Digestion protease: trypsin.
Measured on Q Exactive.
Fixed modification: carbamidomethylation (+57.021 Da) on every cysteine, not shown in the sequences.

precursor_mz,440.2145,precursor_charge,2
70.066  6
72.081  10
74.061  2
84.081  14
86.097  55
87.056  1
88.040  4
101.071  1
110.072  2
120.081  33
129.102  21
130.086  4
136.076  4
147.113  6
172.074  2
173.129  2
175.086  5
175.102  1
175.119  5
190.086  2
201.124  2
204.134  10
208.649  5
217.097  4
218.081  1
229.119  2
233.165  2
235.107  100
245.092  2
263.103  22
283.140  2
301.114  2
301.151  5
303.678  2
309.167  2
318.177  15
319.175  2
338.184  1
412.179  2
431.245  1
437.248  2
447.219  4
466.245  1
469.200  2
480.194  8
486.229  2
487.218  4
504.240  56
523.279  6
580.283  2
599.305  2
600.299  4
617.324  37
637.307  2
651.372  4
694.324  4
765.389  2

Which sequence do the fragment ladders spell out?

For the precursor at m/z 440.2145 in charge state 2+, the neutral mass is 878.414 Da.

The y series is read from the C-terminus and starts from water plus a proton (19.018):
y1 147.113: +128.095 = K
y2 204.134: +57.021 = G
y3 318.177: +114.043 = N
y4 447.219: +129.042 = E
y5 504.240: +57.021 = G
y6 617.324: +113.084 = L/I
Delta (MH+ - last y): 262.10 = maybe D + F, or M + M; order not shown

What the steps support is <gap 262.10>LGENGK; they leave the rest open. Read L as L or I.

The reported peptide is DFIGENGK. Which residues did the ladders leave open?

DF accounts for the 262.10 gap (calc. 262.095).
Whole peptide: calculated 878.413 Da, measured 878.414.

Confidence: very strong
Peak assignments: [(84.081, "immonium K-NH3"), (86.097, "immonium L/I"), (87.056, "immonium N"), (88.040, "a1"), (120.081, "immonium F"), (129.102, "y1-H2O"), (130.086, "y1-NH3"), (147.113, "y1"), (204.134, "y2"), (235.107, "a2"), (245.092, "b2-H2O"), (263.103, "b2"), (301.114, "int(GEN)"), (301.151, "y3-NH3"), (309.167, "y6^2+"), (318.177, "y3"), (447.219, "y4"), (486.229, "y5-H2O"), (487.218, "y5-NH3"), (504.240, "y5"), (600.299, "y6-NH3"), (617.324, "y6")]
Apparently also in the isolation window: HGGGGGGFGGGGFGSR/3 at m/z 440.87, with y1 175.119, y3 319.175, b7 480.194, y6 580.283, y7 637.307, y8 694.324